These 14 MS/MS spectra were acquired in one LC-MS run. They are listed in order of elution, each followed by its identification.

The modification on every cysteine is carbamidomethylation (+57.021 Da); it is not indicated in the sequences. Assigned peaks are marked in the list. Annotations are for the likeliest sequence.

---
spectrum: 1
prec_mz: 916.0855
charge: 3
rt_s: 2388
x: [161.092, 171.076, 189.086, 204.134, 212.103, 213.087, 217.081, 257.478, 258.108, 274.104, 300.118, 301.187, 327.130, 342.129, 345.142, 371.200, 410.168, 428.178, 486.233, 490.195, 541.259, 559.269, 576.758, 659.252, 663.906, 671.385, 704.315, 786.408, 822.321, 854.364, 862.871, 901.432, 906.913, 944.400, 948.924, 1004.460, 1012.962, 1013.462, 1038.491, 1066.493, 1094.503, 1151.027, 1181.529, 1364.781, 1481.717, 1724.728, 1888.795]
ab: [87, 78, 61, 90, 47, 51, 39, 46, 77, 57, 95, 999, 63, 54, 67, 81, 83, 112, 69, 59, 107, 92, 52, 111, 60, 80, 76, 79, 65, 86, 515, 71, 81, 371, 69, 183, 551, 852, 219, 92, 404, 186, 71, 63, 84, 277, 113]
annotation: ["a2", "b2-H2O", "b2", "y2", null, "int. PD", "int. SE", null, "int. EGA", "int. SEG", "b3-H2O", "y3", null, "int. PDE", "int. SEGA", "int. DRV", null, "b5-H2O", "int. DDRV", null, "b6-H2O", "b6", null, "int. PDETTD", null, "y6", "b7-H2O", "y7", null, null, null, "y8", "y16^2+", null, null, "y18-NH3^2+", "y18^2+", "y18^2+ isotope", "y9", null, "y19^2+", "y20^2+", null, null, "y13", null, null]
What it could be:
* TSEGALYPDETTDAEKHDDRVDPGK (prob. 0.99)
Precursor mass error: -0.7 ppm
Intensity explained: 71%
Neutral mass: 2745.235 Da

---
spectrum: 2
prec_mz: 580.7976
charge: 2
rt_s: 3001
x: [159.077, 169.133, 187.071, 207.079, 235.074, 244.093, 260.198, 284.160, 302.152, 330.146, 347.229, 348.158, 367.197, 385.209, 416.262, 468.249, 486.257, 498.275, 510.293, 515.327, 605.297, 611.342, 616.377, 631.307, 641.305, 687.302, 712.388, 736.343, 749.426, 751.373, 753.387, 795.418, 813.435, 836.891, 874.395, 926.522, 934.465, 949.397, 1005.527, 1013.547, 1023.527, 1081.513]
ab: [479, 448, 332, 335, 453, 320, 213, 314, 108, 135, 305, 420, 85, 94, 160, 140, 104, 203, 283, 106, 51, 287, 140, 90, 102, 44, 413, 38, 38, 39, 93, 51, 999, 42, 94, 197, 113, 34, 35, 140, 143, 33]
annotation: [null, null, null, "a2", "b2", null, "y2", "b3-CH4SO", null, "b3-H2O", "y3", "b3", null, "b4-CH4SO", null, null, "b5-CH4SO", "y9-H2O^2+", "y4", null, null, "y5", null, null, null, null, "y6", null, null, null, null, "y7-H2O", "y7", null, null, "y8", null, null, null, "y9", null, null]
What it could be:
* M[Oxidation]SITTTYSLK (prob. 0.99)
Precursor mass error: +1.0 ppm
Intensity explained: 60%
Neutral mass: 1159.581 Da

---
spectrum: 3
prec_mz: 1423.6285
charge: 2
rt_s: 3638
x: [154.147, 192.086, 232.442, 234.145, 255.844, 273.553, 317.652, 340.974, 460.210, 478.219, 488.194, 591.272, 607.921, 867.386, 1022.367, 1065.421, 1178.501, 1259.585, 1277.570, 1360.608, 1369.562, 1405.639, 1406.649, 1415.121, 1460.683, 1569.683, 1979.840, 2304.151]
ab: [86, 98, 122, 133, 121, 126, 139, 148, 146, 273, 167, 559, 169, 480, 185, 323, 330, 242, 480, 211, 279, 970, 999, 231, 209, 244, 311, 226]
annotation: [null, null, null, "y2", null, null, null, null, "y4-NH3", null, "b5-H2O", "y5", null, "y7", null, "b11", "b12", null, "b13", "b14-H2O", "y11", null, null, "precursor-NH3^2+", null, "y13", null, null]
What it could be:
* GSHSHGMGGQEIVTVNCEVFENENSK (prob. 0.90)
Precursor mass error: +1.0 ppm
Intensity explained: 45%
Neutral mass: 2845.242 Da

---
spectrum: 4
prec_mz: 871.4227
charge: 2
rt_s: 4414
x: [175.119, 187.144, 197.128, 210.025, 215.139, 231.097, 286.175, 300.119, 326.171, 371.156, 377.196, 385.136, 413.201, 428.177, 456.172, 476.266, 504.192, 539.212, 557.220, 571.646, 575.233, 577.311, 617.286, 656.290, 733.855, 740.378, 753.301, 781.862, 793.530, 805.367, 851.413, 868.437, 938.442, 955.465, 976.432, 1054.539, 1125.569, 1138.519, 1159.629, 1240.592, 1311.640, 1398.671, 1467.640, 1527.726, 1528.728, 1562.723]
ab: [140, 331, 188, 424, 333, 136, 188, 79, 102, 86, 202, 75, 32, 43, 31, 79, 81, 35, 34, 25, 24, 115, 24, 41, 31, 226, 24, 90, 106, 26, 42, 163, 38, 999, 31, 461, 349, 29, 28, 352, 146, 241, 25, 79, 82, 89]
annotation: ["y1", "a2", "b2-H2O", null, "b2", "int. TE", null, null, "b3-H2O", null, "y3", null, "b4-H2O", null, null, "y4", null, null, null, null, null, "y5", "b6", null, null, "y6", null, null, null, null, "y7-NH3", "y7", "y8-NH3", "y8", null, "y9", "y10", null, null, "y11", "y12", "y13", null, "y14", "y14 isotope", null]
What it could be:
* ITESADAVSQYTVAMR (prob. 0.99)
Precursor mass error: -2.5 ppm
Intensity explained: 75%
Neutral mass: 1740.831 Da

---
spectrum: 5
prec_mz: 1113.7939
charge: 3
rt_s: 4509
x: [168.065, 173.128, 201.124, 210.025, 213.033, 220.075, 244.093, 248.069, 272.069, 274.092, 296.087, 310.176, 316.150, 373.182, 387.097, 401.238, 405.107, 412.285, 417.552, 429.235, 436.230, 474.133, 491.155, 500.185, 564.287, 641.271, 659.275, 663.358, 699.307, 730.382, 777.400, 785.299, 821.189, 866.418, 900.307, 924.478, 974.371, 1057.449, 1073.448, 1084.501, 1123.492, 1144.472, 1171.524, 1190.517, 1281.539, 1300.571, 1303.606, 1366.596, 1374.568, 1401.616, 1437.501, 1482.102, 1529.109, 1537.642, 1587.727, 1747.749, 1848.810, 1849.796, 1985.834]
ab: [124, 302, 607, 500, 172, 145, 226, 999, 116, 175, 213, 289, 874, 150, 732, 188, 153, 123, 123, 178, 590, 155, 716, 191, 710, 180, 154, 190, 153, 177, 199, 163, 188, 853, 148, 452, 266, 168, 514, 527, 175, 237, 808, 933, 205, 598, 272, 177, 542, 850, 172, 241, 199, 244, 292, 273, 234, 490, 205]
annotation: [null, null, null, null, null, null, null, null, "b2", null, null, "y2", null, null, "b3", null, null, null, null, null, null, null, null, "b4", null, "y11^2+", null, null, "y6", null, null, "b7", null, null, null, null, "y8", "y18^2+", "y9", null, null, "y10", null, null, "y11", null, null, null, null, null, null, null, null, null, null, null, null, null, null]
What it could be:
* [Gln->pyro-Glu]-QCDINNGGCSHFCVLNAQHAVCDCATGYK (prob. 0.90)
Precursor mass error: +5.3 ppm
Intensity explained: 16%
Neutral mass: 3338.360 Da

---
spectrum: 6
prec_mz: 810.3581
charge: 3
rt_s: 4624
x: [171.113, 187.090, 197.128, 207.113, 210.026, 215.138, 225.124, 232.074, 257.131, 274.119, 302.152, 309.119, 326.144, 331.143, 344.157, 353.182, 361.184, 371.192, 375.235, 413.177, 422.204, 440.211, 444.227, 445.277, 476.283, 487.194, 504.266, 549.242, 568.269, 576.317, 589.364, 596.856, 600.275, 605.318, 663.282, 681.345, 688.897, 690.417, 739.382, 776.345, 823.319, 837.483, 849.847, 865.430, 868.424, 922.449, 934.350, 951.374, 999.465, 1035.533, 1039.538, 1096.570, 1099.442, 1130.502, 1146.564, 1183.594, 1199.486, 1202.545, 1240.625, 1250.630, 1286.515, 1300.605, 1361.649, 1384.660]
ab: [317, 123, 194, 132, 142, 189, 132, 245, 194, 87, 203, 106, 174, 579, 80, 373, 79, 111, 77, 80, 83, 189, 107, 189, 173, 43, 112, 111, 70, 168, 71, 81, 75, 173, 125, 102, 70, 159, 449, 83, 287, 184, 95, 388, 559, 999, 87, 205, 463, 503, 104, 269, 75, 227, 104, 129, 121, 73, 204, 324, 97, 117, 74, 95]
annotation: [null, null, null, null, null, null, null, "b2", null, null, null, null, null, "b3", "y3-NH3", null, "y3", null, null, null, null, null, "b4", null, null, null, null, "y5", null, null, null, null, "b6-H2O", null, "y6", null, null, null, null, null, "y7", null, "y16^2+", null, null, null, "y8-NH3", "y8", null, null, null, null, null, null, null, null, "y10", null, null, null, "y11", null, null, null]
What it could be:
* CAVISSIPGGNSSTFQCNGMEGR (prob. 0.99)
Precursor mass error: -1.8 ppm
Intensity explained: 19%
Neutral mass: 2428.052 Da

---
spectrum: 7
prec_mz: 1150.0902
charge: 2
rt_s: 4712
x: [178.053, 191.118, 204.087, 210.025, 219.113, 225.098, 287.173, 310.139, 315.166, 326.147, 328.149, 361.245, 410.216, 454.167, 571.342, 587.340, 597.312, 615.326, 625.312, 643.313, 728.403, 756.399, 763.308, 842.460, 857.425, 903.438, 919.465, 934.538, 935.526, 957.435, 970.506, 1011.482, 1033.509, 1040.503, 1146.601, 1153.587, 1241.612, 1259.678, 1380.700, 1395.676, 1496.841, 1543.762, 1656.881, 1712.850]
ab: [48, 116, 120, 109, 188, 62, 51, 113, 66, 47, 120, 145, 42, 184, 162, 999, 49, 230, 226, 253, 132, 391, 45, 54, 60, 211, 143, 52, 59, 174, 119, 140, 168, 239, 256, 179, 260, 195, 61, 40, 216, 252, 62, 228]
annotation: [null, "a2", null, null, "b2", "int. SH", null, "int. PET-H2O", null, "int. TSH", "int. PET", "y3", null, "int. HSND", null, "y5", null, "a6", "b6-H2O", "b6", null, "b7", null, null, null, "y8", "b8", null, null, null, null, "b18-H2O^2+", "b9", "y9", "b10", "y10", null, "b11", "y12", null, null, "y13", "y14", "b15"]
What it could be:
* AFVTSHIYNIIHSNDPETIK (prob. 0.99)
Precursor mass error: +0.6 ppm
Intensity explained: 74%
Neutral mass: 2298.166 Da

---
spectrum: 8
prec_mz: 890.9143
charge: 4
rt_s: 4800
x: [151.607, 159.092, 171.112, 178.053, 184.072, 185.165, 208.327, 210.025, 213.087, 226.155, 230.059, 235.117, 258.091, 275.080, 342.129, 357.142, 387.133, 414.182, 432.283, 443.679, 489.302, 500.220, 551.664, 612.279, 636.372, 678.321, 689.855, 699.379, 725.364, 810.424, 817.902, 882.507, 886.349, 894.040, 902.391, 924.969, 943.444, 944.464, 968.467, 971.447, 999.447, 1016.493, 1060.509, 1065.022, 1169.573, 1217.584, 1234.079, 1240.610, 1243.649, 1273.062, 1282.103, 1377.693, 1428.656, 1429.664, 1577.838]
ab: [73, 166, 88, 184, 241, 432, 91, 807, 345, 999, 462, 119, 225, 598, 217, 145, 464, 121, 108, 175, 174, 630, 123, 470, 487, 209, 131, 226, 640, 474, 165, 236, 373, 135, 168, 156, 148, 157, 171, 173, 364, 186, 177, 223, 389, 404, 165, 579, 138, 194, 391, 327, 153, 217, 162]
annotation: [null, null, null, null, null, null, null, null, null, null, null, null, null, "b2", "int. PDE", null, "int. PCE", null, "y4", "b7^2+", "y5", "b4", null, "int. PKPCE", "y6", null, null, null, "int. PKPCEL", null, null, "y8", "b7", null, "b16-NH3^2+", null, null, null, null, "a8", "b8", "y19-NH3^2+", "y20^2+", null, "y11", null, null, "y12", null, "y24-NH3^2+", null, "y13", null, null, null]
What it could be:
* CNPKPCELPDETANGHYSIHAGDDFVFGATIK (prob. 0.90)
Precursor mass error: +4.1 ppm
Intensity explained: 46%
Neutral mass: 3559.628 Da

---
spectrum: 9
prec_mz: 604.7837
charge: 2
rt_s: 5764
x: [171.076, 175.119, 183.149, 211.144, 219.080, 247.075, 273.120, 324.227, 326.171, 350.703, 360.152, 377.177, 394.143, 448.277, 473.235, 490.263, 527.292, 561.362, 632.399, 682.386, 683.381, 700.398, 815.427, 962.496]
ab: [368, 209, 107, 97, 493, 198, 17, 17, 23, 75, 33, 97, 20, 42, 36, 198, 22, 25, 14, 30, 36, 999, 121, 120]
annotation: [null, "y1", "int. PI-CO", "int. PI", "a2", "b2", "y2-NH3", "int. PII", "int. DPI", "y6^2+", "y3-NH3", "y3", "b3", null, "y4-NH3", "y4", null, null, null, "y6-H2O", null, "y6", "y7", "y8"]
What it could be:
* DMFDPIISDR (prob. 0.99)
Precursor mass error: -1.2 ppm
Intensity explained: 85%
Neutral mass: 1207.553 Da

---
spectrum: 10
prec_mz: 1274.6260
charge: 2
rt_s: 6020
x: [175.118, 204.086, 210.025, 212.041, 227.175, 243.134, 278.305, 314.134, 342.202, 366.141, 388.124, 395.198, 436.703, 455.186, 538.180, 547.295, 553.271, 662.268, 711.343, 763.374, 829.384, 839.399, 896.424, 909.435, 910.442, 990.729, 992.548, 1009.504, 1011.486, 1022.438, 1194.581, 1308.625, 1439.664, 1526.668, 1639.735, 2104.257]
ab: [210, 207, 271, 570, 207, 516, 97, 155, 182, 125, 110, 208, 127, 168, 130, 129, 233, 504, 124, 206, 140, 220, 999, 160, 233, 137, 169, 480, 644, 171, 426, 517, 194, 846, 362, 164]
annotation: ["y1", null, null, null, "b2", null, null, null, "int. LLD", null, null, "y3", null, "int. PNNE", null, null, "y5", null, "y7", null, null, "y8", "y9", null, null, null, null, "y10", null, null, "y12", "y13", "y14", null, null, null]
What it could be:
* LLLDPNNELSMNGQLGQSASAGYR (prob. 0.90)
Precursor mass error: -0.5 ppm
Intensity explained: 40%
Neutral mass: 2547.237 Da

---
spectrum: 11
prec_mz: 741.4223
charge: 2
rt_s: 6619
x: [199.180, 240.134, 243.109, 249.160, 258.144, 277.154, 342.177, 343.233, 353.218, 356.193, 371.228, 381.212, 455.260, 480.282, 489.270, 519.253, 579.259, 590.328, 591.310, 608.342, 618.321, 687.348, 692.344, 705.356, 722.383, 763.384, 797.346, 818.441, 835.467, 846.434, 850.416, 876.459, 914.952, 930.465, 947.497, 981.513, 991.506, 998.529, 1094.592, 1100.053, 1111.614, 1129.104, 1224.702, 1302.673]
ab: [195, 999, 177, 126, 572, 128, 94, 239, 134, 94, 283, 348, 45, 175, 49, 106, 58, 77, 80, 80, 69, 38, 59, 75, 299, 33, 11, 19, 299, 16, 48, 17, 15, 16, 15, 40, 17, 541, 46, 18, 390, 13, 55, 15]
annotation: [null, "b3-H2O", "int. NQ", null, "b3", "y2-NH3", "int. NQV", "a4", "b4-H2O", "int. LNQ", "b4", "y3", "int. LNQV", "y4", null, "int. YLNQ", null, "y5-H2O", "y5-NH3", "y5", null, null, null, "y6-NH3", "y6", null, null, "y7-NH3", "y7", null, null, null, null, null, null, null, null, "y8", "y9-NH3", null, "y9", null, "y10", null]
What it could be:
* GSLIIYLNQVSFK (prob. 0.99)
Precursor mass error: +0.7 ppm
Intensity explained: 86%
Neutral mass: 1480.830 Da

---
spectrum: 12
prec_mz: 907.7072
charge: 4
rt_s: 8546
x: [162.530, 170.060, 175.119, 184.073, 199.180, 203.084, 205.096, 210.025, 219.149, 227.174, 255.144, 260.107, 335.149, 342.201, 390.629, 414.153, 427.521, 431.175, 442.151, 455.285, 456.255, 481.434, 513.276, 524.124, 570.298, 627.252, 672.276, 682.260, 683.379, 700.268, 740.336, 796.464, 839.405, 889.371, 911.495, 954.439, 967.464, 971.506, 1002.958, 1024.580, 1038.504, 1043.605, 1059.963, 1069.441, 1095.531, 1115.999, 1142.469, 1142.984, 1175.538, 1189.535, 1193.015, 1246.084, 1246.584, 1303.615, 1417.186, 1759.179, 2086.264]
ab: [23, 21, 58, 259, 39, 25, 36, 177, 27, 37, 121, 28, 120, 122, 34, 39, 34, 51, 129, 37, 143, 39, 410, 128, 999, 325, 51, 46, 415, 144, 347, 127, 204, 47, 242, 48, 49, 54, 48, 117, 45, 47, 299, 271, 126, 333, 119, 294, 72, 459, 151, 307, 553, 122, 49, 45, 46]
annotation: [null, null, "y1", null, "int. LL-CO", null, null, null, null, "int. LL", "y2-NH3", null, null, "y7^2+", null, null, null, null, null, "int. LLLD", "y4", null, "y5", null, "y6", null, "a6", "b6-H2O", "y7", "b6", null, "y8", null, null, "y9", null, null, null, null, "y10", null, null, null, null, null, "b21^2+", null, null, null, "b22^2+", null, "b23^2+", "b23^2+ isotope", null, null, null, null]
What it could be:
* MENTSHPPGATDTNELHGIDLFLLLDLIGGPSPR (prob. 0.90)
Precursor mass error: -1.2 ppm
Intensity explained: 54%
Neutral mass: 3626.800 Da

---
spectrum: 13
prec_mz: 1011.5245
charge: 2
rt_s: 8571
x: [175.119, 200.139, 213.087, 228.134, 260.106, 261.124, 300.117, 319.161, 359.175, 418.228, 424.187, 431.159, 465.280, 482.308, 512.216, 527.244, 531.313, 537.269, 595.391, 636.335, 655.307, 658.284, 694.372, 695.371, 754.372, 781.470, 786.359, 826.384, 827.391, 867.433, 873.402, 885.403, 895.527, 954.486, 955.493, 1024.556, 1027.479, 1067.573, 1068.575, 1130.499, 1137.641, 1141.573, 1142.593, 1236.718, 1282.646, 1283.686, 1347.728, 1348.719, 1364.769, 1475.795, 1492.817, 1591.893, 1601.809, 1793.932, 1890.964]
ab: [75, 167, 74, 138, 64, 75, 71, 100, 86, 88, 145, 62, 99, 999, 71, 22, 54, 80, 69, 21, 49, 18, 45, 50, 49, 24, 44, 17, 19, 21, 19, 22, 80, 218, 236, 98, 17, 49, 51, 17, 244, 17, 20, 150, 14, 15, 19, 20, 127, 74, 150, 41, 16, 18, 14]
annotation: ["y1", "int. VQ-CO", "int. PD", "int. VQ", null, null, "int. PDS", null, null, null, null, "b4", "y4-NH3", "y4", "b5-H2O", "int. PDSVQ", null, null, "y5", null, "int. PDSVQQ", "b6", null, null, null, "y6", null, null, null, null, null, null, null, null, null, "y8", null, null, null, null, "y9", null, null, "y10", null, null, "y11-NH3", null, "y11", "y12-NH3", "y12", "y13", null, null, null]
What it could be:
* MPDSVQQVLENWIPPLR (prob. 0.99)
Precursor mass error: -3.0 ppm
Intensity explained: 61%
Neutral mass: 2021.034 Da

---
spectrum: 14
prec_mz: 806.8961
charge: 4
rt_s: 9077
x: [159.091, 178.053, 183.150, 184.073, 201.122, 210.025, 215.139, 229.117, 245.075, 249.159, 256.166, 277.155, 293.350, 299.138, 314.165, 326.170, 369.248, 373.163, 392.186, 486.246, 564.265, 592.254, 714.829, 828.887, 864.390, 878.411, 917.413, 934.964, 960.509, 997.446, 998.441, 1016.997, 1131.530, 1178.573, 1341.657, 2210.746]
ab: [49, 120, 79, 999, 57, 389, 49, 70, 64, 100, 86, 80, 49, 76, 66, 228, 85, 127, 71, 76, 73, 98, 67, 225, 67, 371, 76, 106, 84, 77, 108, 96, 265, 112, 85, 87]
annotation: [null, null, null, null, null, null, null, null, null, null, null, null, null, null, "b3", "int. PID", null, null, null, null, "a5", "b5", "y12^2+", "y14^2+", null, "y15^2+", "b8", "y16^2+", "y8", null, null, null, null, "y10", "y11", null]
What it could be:
* LAEDYPIDLYYLVDLSYSMKDDLENVK (prob. 0.90)
Precursor mass error: +0.9 ppm
Intensity explained: 32%
Neutral mass: 3223.555 Da

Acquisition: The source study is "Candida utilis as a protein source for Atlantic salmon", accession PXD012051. Taxonomy: Salmo salar. Sample details: material: blood plasma. Digestion enzyme: trypsin. Analysis was carried out on Q Exactive.